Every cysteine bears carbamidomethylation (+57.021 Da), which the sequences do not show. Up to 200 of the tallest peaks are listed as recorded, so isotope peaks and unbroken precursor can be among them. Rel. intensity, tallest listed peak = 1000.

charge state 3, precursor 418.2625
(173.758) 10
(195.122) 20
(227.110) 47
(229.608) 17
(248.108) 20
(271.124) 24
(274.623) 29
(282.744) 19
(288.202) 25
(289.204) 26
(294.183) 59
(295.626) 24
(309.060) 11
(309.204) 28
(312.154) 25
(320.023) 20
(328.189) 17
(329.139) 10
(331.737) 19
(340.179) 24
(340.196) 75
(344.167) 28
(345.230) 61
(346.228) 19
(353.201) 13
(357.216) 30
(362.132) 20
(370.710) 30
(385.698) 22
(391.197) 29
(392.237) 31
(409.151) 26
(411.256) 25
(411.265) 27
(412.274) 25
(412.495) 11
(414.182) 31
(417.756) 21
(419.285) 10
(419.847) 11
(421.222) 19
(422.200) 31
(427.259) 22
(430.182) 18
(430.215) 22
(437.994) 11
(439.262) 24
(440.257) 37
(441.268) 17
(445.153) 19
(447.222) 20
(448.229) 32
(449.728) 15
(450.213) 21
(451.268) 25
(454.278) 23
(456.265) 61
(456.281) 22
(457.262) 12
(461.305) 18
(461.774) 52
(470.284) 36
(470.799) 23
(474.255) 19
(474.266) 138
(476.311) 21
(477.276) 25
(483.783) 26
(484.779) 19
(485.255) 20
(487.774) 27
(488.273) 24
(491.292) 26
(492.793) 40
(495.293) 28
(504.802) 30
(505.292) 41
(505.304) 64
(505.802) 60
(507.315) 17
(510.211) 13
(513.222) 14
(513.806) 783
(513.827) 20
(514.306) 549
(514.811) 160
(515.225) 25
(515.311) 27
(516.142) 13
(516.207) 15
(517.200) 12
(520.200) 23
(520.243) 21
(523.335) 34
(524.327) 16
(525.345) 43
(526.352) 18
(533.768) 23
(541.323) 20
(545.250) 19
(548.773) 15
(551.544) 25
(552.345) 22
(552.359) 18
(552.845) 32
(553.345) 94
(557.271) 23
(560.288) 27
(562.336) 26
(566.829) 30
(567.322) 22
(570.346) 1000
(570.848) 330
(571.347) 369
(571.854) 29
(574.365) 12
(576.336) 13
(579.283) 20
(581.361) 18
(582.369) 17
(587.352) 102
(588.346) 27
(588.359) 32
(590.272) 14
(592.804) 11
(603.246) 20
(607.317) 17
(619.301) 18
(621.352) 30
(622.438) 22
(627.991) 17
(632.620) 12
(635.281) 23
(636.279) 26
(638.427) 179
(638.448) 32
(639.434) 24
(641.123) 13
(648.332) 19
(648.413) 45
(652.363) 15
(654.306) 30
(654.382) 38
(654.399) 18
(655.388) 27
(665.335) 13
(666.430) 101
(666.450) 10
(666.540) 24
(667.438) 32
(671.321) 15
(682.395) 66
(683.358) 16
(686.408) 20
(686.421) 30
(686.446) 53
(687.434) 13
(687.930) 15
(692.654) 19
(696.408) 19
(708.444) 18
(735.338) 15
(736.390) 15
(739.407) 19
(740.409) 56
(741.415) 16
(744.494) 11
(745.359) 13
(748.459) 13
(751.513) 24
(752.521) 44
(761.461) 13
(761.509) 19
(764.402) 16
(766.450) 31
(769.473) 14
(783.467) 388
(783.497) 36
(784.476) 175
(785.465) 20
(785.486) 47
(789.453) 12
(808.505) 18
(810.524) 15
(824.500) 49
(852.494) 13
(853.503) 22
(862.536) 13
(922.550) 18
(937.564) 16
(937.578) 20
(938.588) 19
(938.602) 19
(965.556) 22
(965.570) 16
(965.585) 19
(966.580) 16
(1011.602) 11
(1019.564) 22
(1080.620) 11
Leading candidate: LLSRPVLEGLR
How sure: 0.99
Elemental formula: C56H101N17O15; Monoisotopic mass: 1251.7663 Da; Precursor error: -0.5 ppm; Matched intensity: 55%; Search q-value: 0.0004; Species: Homo sapiens; Measured neutral mass: 1251.766 Da; Cleavage: one end was not made by the enzyme; Residues whose order the peaks leave open: L10-R11
Matched peaks: 288.202 y2 | 345.230 y3 | 474.266 y4 | 587.352 y5 | 294.183 y5++ | 686.421 y6 | 783.467 y7 | 392.237 y7++ | 470.284 y8++ | 513.806 y9++ | 570.346 y10++ | 666.430 b6 | 965.570 b9 | 456.265 y4-H2O | 766.450 y7-NH3 | 922.550 y8-NH3 | 461.774 y8-NH3++ | 504.802 y9-H2O++ | 505.292 y9-NH3++ | 648.413 b6-H2O | 761.509 b7-H2O | 937.578 a9 | 454.278 LSRP internal | 514.306 y9++ iso1 | 514.811 y9++ iso2 | 515.311 y9++ iso3 | 570.848 y10++ iso1 | 571.347 y10++ iso2 | 571.854 y10++ iso3 | 588.359 y5 iso1 | 667.438 b6 iso1 | 784.476 y7 iso1 | 938.588 a9 iso1 | 966.580 b9 iso1

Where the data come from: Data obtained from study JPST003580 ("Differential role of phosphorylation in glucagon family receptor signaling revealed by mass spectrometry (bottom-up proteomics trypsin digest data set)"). The biological material was derived from Homo sapiens. Recorded for this sample: strain: FreeStyle 293-F; material: cells; treatment: glucagon (1-29); dose: 1 µM; time: 10 min. Digestion enzyme: trypsin.